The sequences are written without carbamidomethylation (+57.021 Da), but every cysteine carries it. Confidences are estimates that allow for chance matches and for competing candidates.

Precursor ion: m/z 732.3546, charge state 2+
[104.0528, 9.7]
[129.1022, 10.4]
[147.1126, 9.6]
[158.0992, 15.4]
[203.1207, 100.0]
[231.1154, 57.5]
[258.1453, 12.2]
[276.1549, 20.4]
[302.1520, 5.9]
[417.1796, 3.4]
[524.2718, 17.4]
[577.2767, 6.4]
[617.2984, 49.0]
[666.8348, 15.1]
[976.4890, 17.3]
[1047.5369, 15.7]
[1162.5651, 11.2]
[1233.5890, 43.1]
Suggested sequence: MVADAGDKVTAEEK
Match confidence: secure
Modified residues: none
Molecular formula: C60H102N16O24S
Matched intensity: 96%
Backbone bonds with an ion: 8 of 13
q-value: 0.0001
From protein: Chaperone protein DnaK (dnaK, Q88DU2)
Location: 549-562
Order not fixed by the main ion series: G6-V9, T10-E12
Fragment assignments: 147.1126 y1; 276.1549 y2; 577.2767 y5; 976.4890 y9; 1047.5369 y10; 524.2718 y10++; 1162.5651 y11; 1233.5890 y12; 617.2984 y12++; 666.8348 y13++; 231.1154 b2; 302.1520 b3; 417.1796 b4; 129.1022 y1-H2O; 258.1453 y2-H2O; 203.1207 a2; 104.0528 Imm-M

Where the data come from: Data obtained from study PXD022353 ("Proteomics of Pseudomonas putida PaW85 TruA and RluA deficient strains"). Organism: Pseudomonas putida KT2440. Sample conditions: strain: PaW85 (KT2440 isogenic); material: whole cells; genotype: truA deletion; medium: M9 glucose + casamino acids; time: mid-log phase. Proteins were digested with trypsin. The peptides were measured on LTQ Orbitrap XL.